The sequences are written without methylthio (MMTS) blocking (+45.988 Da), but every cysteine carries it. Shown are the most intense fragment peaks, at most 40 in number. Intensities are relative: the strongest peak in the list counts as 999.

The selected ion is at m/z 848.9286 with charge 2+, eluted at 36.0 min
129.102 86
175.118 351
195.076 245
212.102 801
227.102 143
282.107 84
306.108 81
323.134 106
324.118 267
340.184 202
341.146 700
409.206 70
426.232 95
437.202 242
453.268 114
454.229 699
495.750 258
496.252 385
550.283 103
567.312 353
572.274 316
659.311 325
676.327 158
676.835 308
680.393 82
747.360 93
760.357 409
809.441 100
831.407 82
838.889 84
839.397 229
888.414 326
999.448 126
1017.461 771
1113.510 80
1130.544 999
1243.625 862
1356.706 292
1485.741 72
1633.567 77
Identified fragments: 175.118 [y1] | 195.076 [b2-NH3] | 212.102 [b2] | 227.102 [internal PE] | 323.134 [b3-H2O] | 324.118 [b3-NH3] | 340.184 [internal PEI] | 341.146 [b3] | 426.232 [a4] | 437.202 [b4-NH3] | 453.268 [internal PEII] | 454.229 [b4] | 550.283 [b5-NH3] | 567.312 [b5] | 572.274 [y5] | 659.311 [y6] | 680.393 [b6] | 760.357 [y7] | 809.441 [b7] | 888.414 [y8] | 999.448 [y9-H2O] | 1017.461 [y9] | 1113.510 [y10-NH3] | 1130.544 [y10] | 1243.625 [y11] | 1356.706 [y12] | 1485.741 [y13]
Matches:
1. NPEIIIEQTSPANDR (99%)
Molecular formula: C71H117N21O27 | Monoisotopic mass: 1695.8428 Da | Error: -0.1 ppm | Intensity explained: 82% | Cleavages seen: 10 of 14 | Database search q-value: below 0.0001 | Stretches of unproven order: N1-P2, P11-D14

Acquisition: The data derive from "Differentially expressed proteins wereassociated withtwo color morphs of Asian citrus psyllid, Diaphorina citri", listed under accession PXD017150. This one is from Diaphorina citri. The study compares protein profiles of blue and non-blue (gray and yellow) color morphs of the Asian citrus psyllid, which differ in flight capacity and in how efficiently they transmit the Huanglongbing-associated bacterium. It also asks how infection with that bacterium changes the abundance of immunity-related proteins in each morph. Proteins were digested with trypsin. MS used: Q Exactive.